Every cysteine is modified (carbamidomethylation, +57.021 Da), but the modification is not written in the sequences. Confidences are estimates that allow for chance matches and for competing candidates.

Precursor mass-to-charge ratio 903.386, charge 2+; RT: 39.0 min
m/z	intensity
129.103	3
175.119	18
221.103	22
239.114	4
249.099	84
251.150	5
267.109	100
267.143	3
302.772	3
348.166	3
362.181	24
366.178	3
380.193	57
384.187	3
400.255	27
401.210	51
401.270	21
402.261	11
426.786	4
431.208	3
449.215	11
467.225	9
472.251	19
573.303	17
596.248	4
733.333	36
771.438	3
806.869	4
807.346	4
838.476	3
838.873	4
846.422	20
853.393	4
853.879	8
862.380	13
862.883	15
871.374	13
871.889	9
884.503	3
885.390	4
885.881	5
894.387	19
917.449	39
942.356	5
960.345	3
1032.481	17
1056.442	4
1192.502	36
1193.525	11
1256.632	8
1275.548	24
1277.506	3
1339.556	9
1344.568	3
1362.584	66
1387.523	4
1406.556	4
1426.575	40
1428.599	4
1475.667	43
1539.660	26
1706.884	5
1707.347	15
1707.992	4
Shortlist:
1. EHLSM[Oxidation]CDALCTAPER (confident, 99%)
PTMs: oxidation on M5 | Chemical formula: C71H116N22O27S3 | Calculated mass: 1804.7542 Da | Share of listed intensity explained: 76% | Bond coverage: 13 of 14 | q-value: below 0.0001 | Source protein: PDZ and LIM domain protein Zasp (Zasp52, A1ZA47) | Protein's organism: Drosophila melanogaster | Residues the ladder does not order: P13-E14
Fragment assignments: 175.119 y1; 239.114 a2; 249.099 b2-H2O; 251.150 int HL; 267.109 b2; 362.181 b3-H2O; 380.193 b3; 384.187 y3-NH3; 401.210 y3; 449.215 b4-H2O; 467.225 b4; 472.251 y4; 573.303 y5; 596.248 b5-H2O; 733.333 y6; 806.869 y14-CH4SO²⁺; 838.873 y14²⁺; 846.422 y7; 894.387 prec-H2O²⁺; 917.449 y8; 942.356 b8-H2O; 960.345 b8; 1032.481 y9; 1192.502 y10; 1275.548 y11-CH4SO; 1339.556 y11; 1362.584 y12-CH4SO; 1387.523 b12-H2O; 1426.575 y12; 1475.667 y13-CH4SO; 1539.660 y13

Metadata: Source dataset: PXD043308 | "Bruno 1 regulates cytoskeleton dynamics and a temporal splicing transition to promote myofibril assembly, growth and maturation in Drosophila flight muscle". Derived from Drosophila melanogaster. Conditions of this sample: material: flight muscle. The digest was prepared with trypsin. Instrument used: Q Exactive HF. Fragmentation used: HCD.